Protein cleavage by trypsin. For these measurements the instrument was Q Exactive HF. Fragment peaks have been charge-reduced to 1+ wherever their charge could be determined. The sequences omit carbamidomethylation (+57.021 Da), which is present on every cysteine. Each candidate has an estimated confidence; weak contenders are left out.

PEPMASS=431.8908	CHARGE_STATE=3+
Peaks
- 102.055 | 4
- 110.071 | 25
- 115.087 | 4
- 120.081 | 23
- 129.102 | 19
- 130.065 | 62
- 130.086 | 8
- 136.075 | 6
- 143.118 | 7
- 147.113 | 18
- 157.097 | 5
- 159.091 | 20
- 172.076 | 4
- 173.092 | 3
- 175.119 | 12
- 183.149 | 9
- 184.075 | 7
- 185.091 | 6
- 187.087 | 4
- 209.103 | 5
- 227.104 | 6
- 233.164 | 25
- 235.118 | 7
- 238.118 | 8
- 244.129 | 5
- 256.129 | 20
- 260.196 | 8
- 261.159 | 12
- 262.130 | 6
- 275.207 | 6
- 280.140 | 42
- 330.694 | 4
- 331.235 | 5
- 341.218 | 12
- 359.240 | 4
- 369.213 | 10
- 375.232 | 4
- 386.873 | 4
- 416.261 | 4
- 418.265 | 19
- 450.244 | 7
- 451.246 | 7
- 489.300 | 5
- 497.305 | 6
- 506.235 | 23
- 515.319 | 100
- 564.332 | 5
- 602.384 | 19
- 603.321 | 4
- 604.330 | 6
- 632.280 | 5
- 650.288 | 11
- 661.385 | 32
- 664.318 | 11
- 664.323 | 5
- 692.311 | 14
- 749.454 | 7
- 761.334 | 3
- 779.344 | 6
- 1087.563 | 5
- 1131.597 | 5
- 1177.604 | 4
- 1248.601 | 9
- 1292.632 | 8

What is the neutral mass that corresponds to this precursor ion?
The value is 1292.651 Da, the product of (m/z − 1.00728) and 3.

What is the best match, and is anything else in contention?
1. AAHPEWSPSAIK: almost certain, 99%

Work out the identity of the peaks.
* 147.113 = y1
* 260.196 = y2
* 331.235 = y3
* 418.265 = y4
* 515.319 = y5
* 280.140 = b3
* 506.235 = b5
* 692.311 = b6
* 779.344 = b7
* 129.102 = y1-H2O
* 130.086 = y1-NH3
* 497.305 = y5-H2O
* 262.130 = b3-H2O
* 761.334 = b7-H2O
* 115.087 = a2
* 664.318 = a6
* 238.118 = int(PSA-H2O)
* 256.129 = int(PSA)
* 369.213 = int(PSAI)
* 102.055 = imm E
* 110.071 = imm H
* 159.091 = imm W

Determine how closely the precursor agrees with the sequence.
Calculated m/z: 431.8911; error: -0.6 ppm.

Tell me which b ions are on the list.
b3, b5, b6 and b7.

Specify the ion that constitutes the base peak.
At m/z 515.319 the ion is y5, which denotes the last 5 residues (PSAIK), charge 1+.